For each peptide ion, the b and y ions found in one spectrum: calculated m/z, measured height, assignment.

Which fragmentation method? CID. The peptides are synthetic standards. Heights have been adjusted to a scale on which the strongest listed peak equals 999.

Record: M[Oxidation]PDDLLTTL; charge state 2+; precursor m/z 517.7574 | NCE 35
233.150 999 y2
245.095 500 b2
334.197 365 y3
360.122 173 b3
447.281 134 y4
475.149 134 b4
560.365 38 y5
588.233 115 b5
701.317 961 b6
790.419 307 y7
802.365 730 b7
887.472 19 y8
903.413 692 b8

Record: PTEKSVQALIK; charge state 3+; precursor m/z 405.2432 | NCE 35
130.602 110 y2++
147.113 130 y1
187.144 80 y3++
199.108 100 b2
222.663 20 y4++
228.626 20 b4++
260.197 80 y2
272.142 20 b5++
286.692 20 y5++
321.676 70 b6++
328.150 70 b3
336.226 30 y6++
373.281 90 y3
379.742 20 y7++
385.706 80 b7++
421.224 130 b8++
443.790 110 y8++
444.318 370 y4
456.245 160 b4
477.766 310 b9++
508.311 250 y9++
534.308 70 b10++
543.277 110 b5
558.835 999 y10++
572.377 270 y5
642.346 30 b6
671.445 60 y6
758.477 150 y7
770.404 10 b7
841.441 40 b8
886.572 30 y8
954.525 100 b9

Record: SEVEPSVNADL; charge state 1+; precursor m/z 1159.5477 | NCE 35
432.209 10 y4
445.193 20 b4
531.277 20 y5
542.246 10 b5
629.278 20 b6
715.362 999 y7
728.346 230 b7
842.389 90 b8
844.405 180 y8
913.426 230 b9
943.473 100 y9
1028.453 260 b10

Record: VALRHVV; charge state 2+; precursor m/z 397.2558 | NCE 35
171.113 90 b2
217.155 110 y2
284.197 10 b3
289.182 150 b5++
312.203 160 y5++
338.716 999 b6++
347.722 819 y6++
354.214 30 y3
440.298 50 b4
510.315 70 y4
577.357 559 b5
623.399 260 y5
676.425 70 b6
694.436 130 y6

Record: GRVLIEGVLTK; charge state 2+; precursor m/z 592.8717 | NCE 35
214.130 42 b2
248.160 361 y2
270.187 14 b5++
313.198 14 b3
361.245 264 y3
363.219 42 b7++
412.753 125 b8++
426.282 69 b4
460.313 42 y4
469.295 69 b9++
486.310 14 y9++
517.334 361 y5
519.819 236 b10++
539.366 166 b5
564.361 763 y10++
646.377 97 y6
668.409 416 b6
725.430 208 b7
759.461 83 y7
824.499 833 b8
872.545 69 y8
937.583 999 b9
971.614 97 y9
1038.631 472 b10

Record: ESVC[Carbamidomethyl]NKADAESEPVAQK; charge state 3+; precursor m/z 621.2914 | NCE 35
217.082 40 b2
271.668 70 y5++
275.171 40 y2
316.150 40 b3
346.208 100 y3
379.706 90 y7++
395.182 30 b7++
444.227 50 y8++
445.277 50 y4
452.695 30 b8++
476.181 10 b4
479.746 180 y9++
488.214 30 b9++
537.259 20 y10++
542.330 999 y5
552.735 160 b10++
572.778 50 y11++
590.224 30 b5
596.251 80 b11++
636.825 30 y12++
660.772 100 b12++
671.372 210 y6
693.847 110 y13++
718.319 10 b6
758.404 649 y7
773.862 150 y14++
789.356 20 b7
794.351 10 b15++
823.396 130 y15++
858.381 60 b16++
887.447 200 y8
904.383 10 b8
958.484 90 y9
975.420 20 b9
1073.511 20 y10
1104.463 20 b10

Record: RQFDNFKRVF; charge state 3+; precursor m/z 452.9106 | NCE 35
166.086 75 y1
265.155 45 y2
274.135 30 b4++
275.179 60 y4++
285.167 89 b2
331.156 30 b5++
348.713 283 y5++
405.735 805 y6++
421.256 298 y3
432.235 239 b3
463.248 30 y7++
536.782 45 y8++
547.262 999 b4
549.351 522 y4
596.323 224 b9++
600.812 45 y9++
661.305 313 b5
696.419 104 y5
808.374 60 b6
810.462 30 y6

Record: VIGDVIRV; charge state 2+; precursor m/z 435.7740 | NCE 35
213.160 290 b2
270.181 20 b3
274.187 60 y2
377.235 210 b7++
385.208 50 b4
386.240 190 y7++
387.271 90 y3
484.277 50 b5
486.340 50 y4
597.361 260 b6
601.367 30 y5
658.388 999 y6
753.462 20 b7
771.472 30 y7

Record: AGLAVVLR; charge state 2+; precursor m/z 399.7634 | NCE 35
129.066 10 b2
175.119 100 y1
242.150 360 b3
288.203 190 y2
313.187 619 b4
335.734 509 y6++
364.245 20 y7++
387.271 869 y3
412.255 480 b5
486.340 999 y4
511.324 140 b6
557.377 829 y5
624.408 120 b7
670.461 60 y6
727.482 30 y7

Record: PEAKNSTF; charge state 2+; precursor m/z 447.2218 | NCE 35
166.086 230 y1
227.103 350 b2
267.134 100 y2
298.140 80 b3
298.656 20 y5++
314.158 20 b6++
334.174 20 y6++
354.166 20 y3
364.682 230 b7++
398.695 20 y7++
426.235 160 b4
468.209 20 y4
540.278 40 b5
596.304 90 y5
627.310 70 b6
667.341 999 y6
728.357 230 b7
796.384 250 y7

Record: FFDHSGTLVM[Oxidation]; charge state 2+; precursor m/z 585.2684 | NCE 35
166.053 70 y1
265.122 230 y2
295.144 20 b2
378.206 70 y3
410.171 10 b3
453.211 30 b8++
479.253 20 y4
502.745 70 b9++
511.734 10 y9++
536.275 20 y5
547.230 40 b4
623.307 30 y6
634.262 30 b5
691.283 20 b6
760.366 10 y7
792.331 110 b7
875.393 80 y8
905.415 370 b8
1004.484 999 b9

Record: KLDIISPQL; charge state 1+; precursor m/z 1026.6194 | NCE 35
357.213 160 y3
444.245 150 y4
470.297 100 b4
557.329 120 y5
583.381 360 b5
670.413 999 y6
767.466 70 b7
895.525 280 b8
898.524 20 y8

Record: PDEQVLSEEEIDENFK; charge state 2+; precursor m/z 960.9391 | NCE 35
294.181 20 y2
342.130 130 b3
408.224 70 y3
470.188 200 b4
537.267 140 y4
569.257 270 b5
652.294 340 y5
682.341 320 b6
765.378 170 y6
769.373 90 b7
790.378 20 y13++
854.899 40 y14++
894.420 260 y7
898.415 100 b8
912.413 40 y15++
1023.463 300 y8
1027.458 80 b9
1152.505 290 y9
1156.500 120 b10
1239.538 999 y10
1269.584 140 b11
1352.622 659 y11
1384.611 150 b12
1451.690 160 y12
1513.654 50 b13
1579.749 40 y13
1627.697 30 b14
1774.765 20 b15